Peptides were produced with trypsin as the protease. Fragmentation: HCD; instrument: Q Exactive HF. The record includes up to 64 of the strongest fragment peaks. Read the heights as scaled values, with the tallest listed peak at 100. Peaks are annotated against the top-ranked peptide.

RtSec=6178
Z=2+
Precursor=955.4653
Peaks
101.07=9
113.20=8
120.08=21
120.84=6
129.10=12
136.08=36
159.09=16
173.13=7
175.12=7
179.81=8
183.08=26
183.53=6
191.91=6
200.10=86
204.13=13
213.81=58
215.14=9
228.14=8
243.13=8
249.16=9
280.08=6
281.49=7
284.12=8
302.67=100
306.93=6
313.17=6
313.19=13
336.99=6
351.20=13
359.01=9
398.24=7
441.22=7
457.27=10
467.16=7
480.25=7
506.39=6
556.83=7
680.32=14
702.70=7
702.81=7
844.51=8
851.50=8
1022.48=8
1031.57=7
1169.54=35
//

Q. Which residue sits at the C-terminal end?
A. K, that is, lysine.

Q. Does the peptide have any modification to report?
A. Negative.

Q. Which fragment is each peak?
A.
ion	m/z
y2 +GK	204.13
y3 +F	351.20
y4 +E	480.25
y6 +AE	680.32
y9 +NLD	1022.48
y10 +F	1169.54
b2 +AQ	200.10
b3 +L	313.19
y1-H2O	129.10
b2-NH3	183.08
imm Q	101.07
imm F	120.08

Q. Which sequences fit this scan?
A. AQLEEGLFNLDAEEFGK
Confidence: high, 99%

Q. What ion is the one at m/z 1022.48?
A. m/z 1022.48 is assigned as y9, that is, the last 9 residues (NLDAEEFGK), charge 1+.

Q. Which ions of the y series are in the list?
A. y2, y3, y4, y6, y9 and y10.

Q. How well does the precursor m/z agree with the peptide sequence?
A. Compared with the calculated m/z (955.4625), the error amounts to +2.9 ppm.